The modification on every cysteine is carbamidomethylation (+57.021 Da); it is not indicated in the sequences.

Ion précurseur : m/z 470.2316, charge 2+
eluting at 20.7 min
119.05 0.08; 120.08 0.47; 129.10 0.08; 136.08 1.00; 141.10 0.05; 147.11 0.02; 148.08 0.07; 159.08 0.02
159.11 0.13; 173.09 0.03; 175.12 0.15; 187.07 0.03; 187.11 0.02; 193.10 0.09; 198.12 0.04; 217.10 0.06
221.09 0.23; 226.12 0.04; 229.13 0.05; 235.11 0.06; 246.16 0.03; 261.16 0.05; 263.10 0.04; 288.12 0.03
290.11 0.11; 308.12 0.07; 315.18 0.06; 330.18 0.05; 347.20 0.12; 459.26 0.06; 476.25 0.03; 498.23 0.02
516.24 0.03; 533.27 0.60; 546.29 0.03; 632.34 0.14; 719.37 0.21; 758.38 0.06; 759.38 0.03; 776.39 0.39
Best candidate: YGSVGETAR (almost certain)
Modified residues: none
Chemical formula: C39H62N12O15
Theoretical neutral mass: 938.4458 Da
Precursor mass error: +3.1 ppm
Explained intensity: 74%
Backbone bonds with an ion: 8 of 8
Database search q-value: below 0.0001
Order not shown by the fragments: none
Interpreted peaks: 175.12 [y1] | 246.16 [y2] | 347.20 [y3] | 476.25 [y4] | 533.27 [y5] | 632.34 [y6] | 719.37 [y7] | 776.39 [y8] | 221.09 [b2] | 308.12 [b3] | 229.13 [y2-NH3] | 330.18 [y3-NH3] | 516.24 [y5-NH3] | 758.38 [y8-H2O] | 290.11 [b3-H2O] | 193.10 [a2] | 159.08 [internal GE-CO] | 159.11 [internal SV-CO] | 173.09 [internal TA] | 187.07 [internal GE] | 187.11 [internal SV] | 288.12 [internal GET] | 136.08 [Y immonium]

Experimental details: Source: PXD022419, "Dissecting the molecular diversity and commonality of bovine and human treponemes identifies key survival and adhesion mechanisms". Sample conditions: material: cell pellet. Digestion protease: trypsin. The instrument in this experiment was Q Exactive.